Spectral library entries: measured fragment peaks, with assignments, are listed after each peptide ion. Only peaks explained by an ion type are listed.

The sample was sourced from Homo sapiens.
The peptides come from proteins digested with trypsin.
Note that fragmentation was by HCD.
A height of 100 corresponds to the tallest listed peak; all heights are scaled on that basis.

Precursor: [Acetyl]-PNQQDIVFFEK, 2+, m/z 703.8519
m=112.075 h=100 = a1,
m=1267.632 h=30 = y10,
m=147.112 h=28 = y1,
m=897.473 h=26 = y7,
m=570.294 h=22 = y4,
m=120.081 h=21 = immonium F,
m=1025.533 h=17 = y8,
m=254.113 h=17 = b2,
m=129.102 h=17 = y1-H2O,
m=1153.592 h=16 = y9,
m=669.359 h=15 = y5,
m=382.172 h=15 = b3,
m=423.224 h=14 = y3,
m=276.156 h=14 = y2,
m=625.266 h=12 = b5,
m=236.104 h=10 = b2-H2O,
m=101.071 h=9 = immonium Q,
m=130.086 h=9 = y1-NH3,
m=258.145 h=8 = y2-H2O,
m=226.120 h=7 = a2,
m=237.088 h=7 = b2-NH3
P(correct): 99%

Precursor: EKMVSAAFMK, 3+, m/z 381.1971
m=496.259 h=100 = y4,
m=425.222 h=70 = y3,
m=567.296 h=62 = y5,
m=278.154 h=35 = y2,
m=654.332 h=29 = y6,
m=279.140 h=28 = b5-H2O++,
m=129.103 h=26 = y1-H2O,
m=147.113 h=25 = y1,
m=120.081 h=24 = immonium F,
m=371.174 h=23 = b3-H2O,
m=470.245 h=23 = b4-H2O,
m=628.311 h=20 = b6-H2O,
m=248.633 h=17 = y4++,
m=557.278 h=16 = b5-H2O,
m=130.086 h=14 = y1-NH3,
m=219.113 h=12 = int AF,
m=159.077 h=7 = int SA,
m=191.119 h=6 = int AF-CO,
m=240.134 h=6 = b2-H2O,
m=258.145 h=6 = b2,
m=389.185 h=6 = b3,
m=260.141 h=5 = y2-H2O,
m=646.323 h=5 = b6,
m=290.150 h=5 = int AAF,
m=131.082 h=5 = int SA-CO
P(correct): 99%